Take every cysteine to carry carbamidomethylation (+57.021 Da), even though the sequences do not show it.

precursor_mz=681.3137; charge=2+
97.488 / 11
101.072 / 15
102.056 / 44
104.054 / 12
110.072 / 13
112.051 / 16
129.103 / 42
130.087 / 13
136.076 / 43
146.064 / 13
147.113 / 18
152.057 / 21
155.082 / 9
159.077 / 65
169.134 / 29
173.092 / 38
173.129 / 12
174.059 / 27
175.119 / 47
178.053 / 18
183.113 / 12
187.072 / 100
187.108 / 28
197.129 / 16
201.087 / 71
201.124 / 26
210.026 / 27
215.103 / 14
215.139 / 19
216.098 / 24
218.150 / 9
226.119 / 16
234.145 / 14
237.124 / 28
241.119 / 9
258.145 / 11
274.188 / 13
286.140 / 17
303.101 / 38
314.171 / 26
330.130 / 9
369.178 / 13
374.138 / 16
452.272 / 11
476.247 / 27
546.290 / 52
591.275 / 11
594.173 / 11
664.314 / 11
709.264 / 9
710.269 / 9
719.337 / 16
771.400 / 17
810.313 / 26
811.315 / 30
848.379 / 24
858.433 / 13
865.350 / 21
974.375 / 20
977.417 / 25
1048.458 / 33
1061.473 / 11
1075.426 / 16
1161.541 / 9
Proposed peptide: AELAEEQDSVDR, probability 0.99
Mods: none | Precursor mass error: +1.6 ppm | Share of listed intensity explained: 27% | Precursor neutral mass: 1360.613 Da | Peptide ends: one end was not made by the enzyme | Residues whose order the peaks leave open: A1-E2, S9-D11
Fragment annotation:
201.087	b2+
175.119	y1+
102.056	imm(E)
173.092	a2+
1048.458	y9+
476.247	y4+
314.171	b3+
977.417	y8+
848.379	y7+
719.337	y6+
101.072	imm(Q)
591.275	y5+
330.130	internal-AEE
1161.541	y10+

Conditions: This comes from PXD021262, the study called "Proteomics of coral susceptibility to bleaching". Recorded for this sample: organism: Montipora capitata; material: coral tissue and skeletal matrix. Proteolysis was carried out with trypsin. Fragmentation was carried out by HCD, with Q Exactive as the instrument.